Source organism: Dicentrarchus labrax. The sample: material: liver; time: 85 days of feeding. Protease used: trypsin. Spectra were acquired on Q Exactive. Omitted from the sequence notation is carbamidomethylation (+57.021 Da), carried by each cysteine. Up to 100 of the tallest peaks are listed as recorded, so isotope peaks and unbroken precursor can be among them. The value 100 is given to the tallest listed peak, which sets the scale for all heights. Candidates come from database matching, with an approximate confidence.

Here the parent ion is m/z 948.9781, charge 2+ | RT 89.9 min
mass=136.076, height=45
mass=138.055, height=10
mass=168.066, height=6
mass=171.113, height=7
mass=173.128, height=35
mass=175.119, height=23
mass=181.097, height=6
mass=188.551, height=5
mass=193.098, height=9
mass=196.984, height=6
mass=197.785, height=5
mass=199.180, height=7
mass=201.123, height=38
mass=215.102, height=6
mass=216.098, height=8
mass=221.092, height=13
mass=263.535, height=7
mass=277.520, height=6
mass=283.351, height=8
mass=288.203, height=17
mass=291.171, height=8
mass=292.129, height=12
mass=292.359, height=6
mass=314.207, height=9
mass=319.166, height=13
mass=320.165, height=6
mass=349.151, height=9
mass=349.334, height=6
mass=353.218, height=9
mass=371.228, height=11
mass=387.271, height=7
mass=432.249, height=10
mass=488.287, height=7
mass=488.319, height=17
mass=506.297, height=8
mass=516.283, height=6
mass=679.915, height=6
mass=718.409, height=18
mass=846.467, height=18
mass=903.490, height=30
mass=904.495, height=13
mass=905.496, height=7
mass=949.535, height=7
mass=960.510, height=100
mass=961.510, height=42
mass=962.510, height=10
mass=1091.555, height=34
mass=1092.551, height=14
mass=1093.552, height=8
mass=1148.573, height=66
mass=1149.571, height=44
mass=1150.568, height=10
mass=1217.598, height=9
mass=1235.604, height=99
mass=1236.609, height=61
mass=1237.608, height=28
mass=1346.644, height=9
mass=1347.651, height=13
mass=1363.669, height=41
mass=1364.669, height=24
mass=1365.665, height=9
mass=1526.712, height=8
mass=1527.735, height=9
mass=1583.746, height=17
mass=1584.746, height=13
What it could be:
1) SLLGYQSGMGGGATETVIR 0.99
Modifications: none; Elemental formula: C80H133N23O28S; Monoisotopic mass: 1895.9411 Da; Error: +0.3 ppm; Backbone bonds with an ion: 15 of 18; Protein match: Cytochrome P450, family 20, subfamily A, polypeptide 1 (LOC127378669, A0A8C4DV92); Residues: 106-124; Protein's organism: Dicentrarchus labrax; Measured neutral mass: 1895.942 Da; Residues the ladder does not order: S1-L2, G12-A13, T14-E15
Fragment assignments:
175.119 y1+
288.203 y2+
387.271 y3+
488.319 y4+
718.409 y6+
846.467 y8+
903.490 y9+
960.510 y10+
1091.555 y11+
1148.573 y12+
1235.604 y13+
1363.669 y14+
1583.746 y16+
201.123 b2+
314.207 b3+
371.228 b4+
1217.598 y13-H2O+
1346.644 y14-NH3+
353.218 b4-H2O+
516.283 b5-H2O+
173.128 a2+
171.113 internal LG
193.098 internal GY-CO
216.098 internal QS
221.092 internal GY
292.129 internal YQ
349.151 internal GYQ
136.076 Y immonium
904.495 y9+ 13C
905.496 y9+ 13C2
961.510 y10+ 13C
962.510 y10+ 13C2
1092.551 y11+ 13C
1093.552 y11+ 13C2
1149.571 y12+ 13C
1150.568 y12+ 13C2
1236.609 y13+ 13C
1237.608 y13+ 13C2
1347.651 y14-NH3+ 13C
1364.669 y14+ 13C
1365.665 y14+ 13C2
1584.746 y16+ 13C